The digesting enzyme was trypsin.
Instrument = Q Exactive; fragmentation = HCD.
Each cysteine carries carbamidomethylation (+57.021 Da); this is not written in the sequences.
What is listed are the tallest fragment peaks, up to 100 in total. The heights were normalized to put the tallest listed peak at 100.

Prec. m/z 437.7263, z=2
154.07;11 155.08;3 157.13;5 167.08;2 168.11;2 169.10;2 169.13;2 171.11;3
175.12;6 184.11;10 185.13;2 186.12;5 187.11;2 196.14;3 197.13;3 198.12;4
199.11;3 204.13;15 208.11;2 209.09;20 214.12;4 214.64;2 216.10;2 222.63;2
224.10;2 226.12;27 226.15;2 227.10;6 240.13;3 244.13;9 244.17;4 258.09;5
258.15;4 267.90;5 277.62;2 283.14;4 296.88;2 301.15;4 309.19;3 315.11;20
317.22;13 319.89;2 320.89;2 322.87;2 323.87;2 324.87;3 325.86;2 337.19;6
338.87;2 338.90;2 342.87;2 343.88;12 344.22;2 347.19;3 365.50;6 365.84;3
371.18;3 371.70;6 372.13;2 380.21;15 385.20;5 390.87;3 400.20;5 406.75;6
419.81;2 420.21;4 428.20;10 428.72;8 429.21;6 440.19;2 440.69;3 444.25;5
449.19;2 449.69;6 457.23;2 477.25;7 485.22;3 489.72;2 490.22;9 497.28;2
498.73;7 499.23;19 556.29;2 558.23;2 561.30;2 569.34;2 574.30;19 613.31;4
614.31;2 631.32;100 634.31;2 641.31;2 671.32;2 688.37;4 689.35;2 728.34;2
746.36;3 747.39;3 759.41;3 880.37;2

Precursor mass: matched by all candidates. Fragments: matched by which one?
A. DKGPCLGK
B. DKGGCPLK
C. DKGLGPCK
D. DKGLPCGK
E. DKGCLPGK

Choose A, DKGPCLGK. Matched b and y ion counts: 11 for A, 7 for B, 7 for C, 9 for D and 9 for E.

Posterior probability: 99%
Fragment assignments:
- internal GP, 155.08
- internal LG, 171.11
- y2-H2O, 186.12
- y2-NH3, 187.11
- y2, 204.13
- b2-H2O, 226.12
- b2-NH3, 227.10
- b2, 244.13
- internal PC, 258.09
- b3-H2O, 283.14
- b3, 301.15
- internal GPC, 315.11
- y3, 317.22
- internal PCL, 371.18
- y7-NH3^2, 371.70
- y7^2, 380.21
- internal GPCL, 428.20
- precursor-H2O^2, 428.72
- precursor-NH3^2, 429.21
- y4, 477.25
- b5, 558.23
- y5, 574.30
- y6, 631.32
- b6, 671.32
- b7, 728.34